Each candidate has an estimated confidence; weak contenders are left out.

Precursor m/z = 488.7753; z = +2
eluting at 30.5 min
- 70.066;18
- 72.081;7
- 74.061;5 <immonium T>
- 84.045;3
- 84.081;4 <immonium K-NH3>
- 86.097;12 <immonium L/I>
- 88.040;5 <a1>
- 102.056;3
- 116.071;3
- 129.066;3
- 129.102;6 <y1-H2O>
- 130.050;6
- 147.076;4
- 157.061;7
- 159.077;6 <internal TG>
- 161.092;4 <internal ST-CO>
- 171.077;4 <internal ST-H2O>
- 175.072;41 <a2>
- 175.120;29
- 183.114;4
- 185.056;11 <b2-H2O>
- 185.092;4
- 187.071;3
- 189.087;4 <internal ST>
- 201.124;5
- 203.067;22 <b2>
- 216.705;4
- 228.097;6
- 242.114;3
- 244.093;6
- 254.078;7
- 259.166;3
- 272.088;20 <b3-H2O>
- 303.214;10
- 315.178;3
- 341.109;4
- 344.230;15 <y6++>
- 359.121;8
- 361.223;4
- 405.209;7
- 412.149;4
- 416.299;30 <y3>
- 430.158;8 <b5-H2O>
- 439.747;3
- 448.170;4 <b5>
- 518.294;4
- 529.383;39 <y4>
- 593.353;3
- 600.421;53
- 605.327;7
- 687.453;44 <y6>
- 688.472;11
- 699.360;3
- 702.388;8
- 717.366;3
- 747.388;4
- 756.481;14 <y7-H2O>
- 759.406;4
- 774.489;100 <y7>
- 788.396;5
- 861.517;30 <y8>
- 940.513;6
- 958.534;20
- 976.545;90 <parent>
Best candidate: DSSTGLRLK, 40% / DSSTGRLLK, 35%
Two adjacent residues could be the other way round.

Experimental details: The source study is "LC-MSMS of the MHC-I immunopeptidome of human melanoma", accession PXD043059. The sample was prepared from Homo sapiens. The sample: extract: MHC class I immunoprecipitated peptides. The spectra come from peptides that were not subjected to protease digestion. MS used: orbitrap.